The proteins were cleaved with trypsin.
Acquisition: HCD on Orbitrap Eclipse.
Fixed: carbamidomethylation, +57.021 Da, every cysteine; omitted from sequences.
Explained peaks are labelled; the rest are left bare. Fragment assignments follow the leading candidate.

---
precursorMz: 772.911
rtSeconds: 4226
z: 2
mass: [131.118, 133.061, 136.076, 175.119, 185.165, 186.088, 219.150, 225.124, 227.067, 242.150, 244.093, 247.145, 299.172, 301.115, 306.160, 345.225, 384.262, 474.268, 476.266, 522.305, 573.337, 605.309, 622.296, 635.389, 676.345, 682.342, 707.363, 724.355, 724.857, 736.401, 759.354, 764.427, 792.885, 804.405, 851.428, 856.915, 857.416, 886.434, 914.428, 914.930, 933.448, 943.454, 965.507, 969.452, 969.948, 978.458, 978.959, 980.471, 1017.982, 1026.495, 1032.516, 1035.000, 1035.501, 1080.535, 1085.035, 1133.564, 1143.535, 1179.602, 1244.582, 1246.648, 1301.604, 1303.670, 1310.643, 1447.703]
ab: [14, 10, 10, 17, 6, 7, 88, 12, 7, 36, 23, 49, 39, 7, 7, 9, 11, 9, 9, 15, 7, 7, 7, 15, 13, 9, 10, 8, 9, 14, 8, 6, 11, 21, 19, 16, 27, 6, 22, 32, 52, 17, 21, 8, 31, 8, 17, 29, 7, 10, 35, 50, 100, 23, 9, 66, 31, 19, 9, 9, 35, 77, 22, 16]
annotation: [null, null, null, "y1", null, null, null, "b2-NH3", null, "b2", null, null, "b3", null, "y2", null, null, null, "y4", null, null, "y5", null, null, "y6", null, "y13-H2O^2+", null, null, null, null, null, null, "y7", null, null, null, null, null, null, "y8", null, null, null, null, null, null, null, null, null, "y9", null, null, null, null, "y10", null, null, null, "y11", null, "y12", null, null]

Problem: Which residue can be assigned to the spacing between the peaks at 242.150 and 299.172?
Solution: A residue mass of 57.021, that of glycine (G), matches the observed gap of 57.022.

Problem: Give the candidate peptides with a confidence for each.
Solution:
1. IQGLTVEQAEAVMR | secure, 99%
Likely co-fragmented peptide: FVLQDGAHHMVDSNEISFIR [z=3] - b2 247.145, y4 522.305, y5 635.389, y6 764.427, y8 965.507, y9 1080.535, y10 1179.602, y11 1310.643, y12 1447.703